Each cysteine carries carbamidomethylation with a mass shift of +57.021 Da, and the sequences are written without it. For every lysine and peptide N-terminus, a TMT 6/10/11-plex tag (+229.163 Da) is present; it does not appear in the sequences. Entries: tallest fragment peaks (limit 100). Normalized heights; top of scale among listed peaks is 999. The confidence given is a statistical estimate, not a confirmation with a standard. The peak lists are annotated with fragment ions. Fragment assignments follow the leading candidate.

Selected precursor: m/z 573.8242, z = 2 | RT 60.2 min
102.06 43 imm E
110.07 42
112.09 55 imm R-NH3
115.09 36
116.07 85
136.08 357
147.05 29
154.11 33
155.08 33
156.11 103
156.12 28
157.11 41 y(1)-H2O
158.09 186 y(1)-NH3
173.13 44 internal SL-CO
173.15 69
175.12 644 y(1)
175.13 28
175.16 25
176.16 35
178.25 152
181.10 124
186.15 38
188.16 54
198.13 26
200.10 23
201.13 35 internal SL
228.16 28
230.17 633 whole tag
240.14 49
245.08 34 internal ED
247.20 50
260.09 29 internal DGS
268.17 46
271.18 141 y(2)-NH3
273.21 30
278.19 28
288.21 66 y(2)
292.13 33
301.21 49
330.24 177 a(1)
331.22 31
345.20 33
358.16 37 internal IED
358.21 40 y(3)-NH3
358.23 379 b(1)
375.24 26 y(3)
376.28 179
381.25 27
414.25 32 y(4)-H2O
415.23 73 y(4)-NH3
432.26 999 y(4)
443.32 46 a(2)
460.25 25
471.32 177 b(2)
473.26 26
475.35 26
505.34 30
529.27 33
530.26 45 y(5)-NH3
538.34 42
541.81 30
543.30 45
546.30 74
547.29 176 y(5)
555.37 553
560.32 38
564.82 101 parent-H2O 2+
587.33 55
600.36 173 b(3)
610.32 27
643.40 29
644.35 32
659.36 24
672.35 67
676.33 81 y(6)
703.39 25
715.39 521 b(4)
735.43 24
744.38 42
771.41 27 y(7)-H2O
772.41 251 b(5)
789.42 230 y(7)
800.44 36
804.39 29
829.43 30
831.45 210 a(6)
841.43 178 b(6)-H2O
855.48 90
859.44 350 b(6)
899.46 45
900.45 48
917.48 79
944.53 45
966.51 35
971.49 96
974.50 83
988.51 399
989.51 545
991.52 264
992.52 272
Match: QIEDGSLR
Confidence in the match: 99%
PTMs: only the fixed ones | Calculated mass: 1145.6243 Da | Cleavages seen: 7 of 7

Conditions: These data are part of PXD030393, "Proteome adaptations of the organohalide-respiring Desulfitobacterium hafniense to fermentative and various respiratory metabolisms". Organism: Desulfitobacterium hafniense DCB-2. Sample conditions: strain: DCB-2; material: cells; extract: OFF-Gel peptide fraction; fraction: 01. Protein digestion was performed with trypsin. Spectra were acquired by HCD fragmentation; the instrument was Orbitrap Fusion Lumos.